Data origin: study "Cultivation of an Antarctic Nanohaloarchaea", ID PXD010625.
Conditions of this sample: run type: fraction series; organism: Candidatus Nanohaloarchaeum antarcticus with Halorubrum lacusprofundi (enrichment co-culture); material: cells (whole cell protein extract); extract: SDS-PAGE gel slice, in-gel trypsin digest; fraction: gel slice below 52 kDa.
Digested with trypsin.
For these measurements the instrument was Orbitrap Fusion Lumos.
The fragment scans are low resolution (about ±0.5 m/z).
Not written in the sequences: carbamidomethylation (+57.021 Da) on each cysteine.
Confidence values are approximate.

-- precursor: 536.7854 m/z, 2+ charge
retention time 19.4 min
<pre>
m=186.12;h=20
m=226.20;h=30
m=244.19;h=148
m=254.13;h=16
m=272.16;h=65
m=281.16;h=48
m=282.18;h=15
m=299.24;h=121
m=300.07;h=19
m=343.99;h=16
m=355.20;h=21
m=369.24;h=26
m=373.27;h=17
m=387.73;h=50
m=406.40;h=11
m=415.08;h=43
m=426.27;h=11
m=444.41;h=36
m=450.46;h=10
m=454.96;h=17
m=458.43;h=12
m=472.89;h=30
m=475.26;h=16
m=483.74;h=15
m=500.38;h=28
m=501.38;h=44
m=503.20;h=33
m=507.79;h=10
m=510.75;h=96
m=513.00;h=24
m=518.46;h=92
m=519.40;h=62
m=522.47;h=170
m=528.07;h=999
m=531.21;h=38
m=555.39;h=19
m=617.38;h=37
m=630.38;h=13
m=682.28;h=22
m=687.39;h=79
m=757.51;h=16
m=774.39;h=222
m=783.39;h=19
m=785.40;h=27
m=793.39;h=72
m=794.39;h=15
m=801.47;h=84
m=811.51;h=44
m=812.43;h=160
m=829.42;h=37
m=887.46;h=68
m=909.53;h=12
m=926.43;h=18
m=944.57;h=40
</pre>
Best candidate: QGISGEKEPK, 0.99
Elemental formula: C45H77N13O17
Theoretical neutral mass: 1071.5560 Da
Error: +0.2 ppm
Backbone bonds with an ion: 7 of 9
Peaks accounted for: 244.19 (y2), 373.27 (y3), 501.38 (y4), 687.39 (y6), 774.39 (y7), 387.73 (y7²⁺), 887.46 (y8), 444.41 (y8²⁺), 944.57 (y9), 472.89 (y9²⁺), 299.24 (b3), 829.42 (b8), 226.20 (y2-H2O), 355.20 (y3-H2O), 281.16 (b3-H2O), 369.24 (b4-NH3), 682.28 (b7-H2O), 811.51 (b8-H2O), 812.43 (b8-NH3), 801.47 (a8), 528.07 (precursor-H2O²⁺)